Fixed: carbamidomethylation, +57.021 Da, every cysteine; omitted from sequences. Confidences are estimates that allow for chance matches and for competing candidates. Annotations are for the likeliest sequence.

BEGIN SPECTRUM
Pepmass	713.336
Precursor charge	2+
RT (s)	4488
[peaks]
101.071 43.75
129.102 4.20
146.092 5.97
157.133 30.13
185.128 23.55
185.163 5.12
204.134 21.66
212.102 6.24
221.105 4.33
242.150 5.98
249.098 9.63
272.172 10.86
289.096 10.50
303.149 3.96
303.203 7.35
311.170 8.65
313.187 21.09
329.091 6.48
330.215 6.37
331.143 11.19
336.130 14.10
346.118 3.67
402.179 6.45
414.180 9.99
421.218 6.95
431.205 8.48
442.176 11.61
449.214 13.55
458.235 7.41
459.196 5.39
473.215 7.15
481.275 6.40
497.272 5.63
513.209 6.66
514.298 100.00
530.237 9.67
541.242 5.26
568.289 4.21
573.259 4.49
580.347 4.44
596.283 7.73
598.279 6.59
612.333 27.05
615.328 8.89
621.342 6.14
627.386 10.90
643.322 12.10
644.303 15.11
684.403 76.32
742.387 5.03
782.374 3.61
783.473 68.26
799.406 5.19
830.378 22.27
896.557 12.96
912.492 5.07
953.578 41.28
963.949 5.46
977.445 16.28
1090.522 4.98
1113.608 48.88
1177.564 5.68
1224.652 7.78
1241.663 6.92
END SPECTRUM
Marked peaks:
101.071 → imm Q
221.105 → a2
249.098 → b2
272.172 → y2
336.130 → b3
421.218 → a4
431.205 → b4-H2O
449.214 → b4
458.235 → y4
568.289 → a5
573.259 → y5
596.283 → b5
644.303 → y6
830.378 → y7
977.445 → y8
1090.522 → y9
1177.564 → y10
Sequence: [Gln->pyro-Glu]-QHSLFWADGEPR
How sure: 90%
Modifications: cyclisation to pyroglutamate on the N-terminus
Monoisotopic mass: 1424.6473 Da
Bonds covered: 8 of 11
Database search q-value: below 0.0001
From protein: Lamin tail domain-containing protein (DWX27_04505, A0A415A8L3)
Species: Bacteroides intestinalis
Observed mass: 1424.657 Da
Residues the ladder does not order: Q1-H2, G9-E10, P11-R12
Likely also present: ALQCGIVGLPNVGK/2 at m/z 713.40, with b2 185.128, y2 204.134, y3 303.203, b3 313.187, b4 473.215, y5 514.298, b5 530.237, y6 627.386, b6 643.322, y7 684.403, b7 742.387, y8 783.473, y9 896.557, b9 912.492, y10 953.578, y11 1113.608, y12 1241.663

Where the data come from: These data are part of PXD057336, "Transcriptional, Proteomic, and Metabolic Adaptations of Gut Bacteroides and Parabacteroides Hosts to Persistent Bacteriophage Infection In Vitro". Protease: trypsin. Instrument: Orbitrap Exploris 480 (fragmentation by HCD).